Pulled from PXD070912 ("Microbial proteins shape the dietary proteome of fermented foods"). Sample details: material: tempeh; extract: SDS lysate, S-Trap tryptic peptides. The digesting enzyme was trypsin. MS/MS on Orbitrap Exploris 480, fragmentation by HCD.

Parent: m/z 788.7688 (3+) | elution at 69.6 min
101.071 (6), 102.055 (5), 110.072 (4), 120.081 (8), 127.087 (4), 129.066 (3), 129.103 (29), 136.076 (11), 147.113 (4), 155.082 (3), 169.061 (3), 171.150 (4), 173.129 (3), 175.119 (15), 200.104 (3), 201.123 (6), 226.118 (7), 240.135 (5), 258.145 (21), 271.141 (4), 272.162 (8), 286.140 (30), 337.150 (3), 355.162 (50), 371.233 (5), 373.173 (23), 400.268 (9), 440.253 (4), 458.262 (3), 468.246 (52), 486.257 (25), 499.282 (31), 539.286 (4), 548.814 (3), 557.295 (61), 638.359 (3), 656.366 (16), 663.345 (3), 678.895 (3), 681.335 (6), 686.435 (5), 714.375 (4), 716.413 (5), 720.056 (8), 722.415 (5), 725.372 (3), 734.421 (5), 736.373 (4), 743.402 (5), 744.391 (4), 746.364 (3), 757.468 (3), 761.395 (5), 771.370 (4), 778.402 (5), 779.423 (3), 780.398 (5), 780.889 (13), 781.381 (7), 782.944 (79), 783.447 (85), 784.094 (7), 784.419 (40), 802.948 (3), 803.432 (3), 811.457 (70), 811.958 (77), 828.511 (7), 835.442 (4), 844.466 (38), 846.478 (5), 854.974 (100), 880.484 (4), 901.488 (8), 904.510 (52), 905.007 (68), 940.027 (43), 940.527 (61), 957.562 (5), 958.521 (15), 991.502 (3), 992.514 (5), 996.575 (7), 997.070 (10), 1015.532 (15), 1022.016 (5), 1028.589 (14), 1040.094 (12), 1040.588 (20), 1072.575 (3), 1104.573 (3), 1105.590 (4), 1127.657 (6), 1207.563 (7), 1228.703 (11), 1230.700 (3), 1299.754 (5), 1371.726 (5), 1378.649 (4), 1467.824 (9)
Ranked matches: {"(ac)-SGVSLAVSGPPAATVAEAAGTKPKR": "firm, 99%"}
Mods: acetylation on the N-terminus
Molecular formula: C102H174N30O34
Monoisotopic mass: 2363.2809 Da
Mass error: +1.6 ppm
Explained intensity: 75%
Backbone bonds with an ion: 18 of 24
Measured neutral mass: 2363.285 Da
Interpreted peaks:
y18 2+	854.974
y16 2+ M+1	783.447
y16 2+	782.944
y17 2+ M+1	811.958
y17 2+	811.457
y19 2+ M+1	905.007
b6	557.295
y9-NH3	940.527
y19 2+	904.510
b5-H2O	468.246
b4-H2O	355.162
y20 2+	940.027
b3	286.140
b5	486.257
b4	373.173
a3	258.145
y22 2+ M+1	1040.588
b7	656.366
y1	175.119
y10	1028.589
y22 2+	1040.094
y12	1228.703
y21 2+ M+1	997.070
y15	1467.824
y3	400.268
int(SLA)	272.162
y21 2+	996.575
y8	828.511
int(SL)	201.123
y11	1127.657
int(AG-CO)	101.071
y13	1299.754
y9	957.562
int(PAA)	240.135
b8	743.402
int(VSLA)	371.233
y6	686.435
a1	102.055
y15 2+	734.421
b6-H2O	539.286
int(PAATV)	440.253
int(GP-CO)	127.087
y7	757.468
y17-NH3 2+	802.948
b2-H2O	169.061
int(GP)	155.082
int(SL-CO)	173.129
int(AAG)	200.104
a5	458.262
b7-H2O	638.359
int(AG)	129.066